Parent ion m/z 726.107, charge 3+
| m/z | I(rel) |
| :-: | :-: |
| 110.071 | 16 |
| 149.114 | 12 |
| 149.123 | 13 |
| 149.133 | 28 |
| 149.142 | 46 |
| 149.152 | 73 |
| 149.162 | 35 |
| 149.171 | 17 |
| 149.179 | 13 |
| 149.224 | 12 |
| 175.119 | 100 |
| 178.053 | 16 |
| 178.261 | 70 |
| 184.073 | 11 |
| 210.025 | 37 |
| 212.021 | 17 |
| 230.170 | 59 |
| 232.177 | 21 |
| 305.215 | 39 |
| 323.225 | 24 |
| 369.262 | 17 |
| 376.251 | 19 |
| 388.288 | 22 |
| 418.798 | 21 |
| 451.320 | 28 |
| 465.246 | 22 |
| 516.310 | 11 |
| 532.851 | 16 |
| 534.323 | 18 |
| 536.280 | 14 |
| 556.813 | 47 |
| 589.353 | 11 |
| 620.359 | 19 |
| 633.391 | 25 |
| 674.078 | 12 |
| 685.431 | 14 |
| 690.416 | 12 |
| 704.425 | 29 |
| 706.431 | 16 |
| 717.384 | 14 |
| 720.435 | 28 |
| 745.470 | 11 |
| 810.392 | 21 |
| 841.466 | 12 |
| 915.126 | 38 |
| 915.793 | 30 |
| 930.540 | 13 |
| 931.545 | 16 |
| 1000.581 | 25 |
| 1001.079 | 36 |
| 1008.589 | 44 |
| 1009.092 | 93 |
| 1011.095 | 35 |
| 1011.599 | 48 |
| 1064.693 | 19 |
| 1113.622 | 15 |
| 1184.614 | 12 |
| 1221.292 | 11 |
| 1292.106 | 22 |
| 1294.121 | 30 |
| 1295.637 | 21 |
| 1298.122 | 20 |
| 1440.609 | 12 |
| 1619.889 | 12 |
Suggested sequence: [+304.2071]-K[+304.2071]VVEPQISELNRR 0.90
Modified residues: a TMTpro tag on the N-terminus and a TMTpro tag on K1
Theoretical neutral mass: 2175.2985 Da
Bonds covered: 5 of 12
Protein: Dystrophin (Dmd, P11531)
Location: 1753-1765
Precursor neutral mass: 2175.299 Da
Assignments:
* 175.12 = y1
* 556.81 = y9++
* 369.26 = b1++
* 418.80 = b2++
* 1064.69 = b4
* 532.85 = b4++
* 745.47 = b8++
* 720.44 = prec-NH3+++
* 305.22 = cleaved tag

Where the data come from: Sample origin: Mus musculus. Experimental condition: material: heart. The protease used was trypsin. The instrument in this experiment was Orbitrap Fusion Lumos; ions were fragmented by HCD.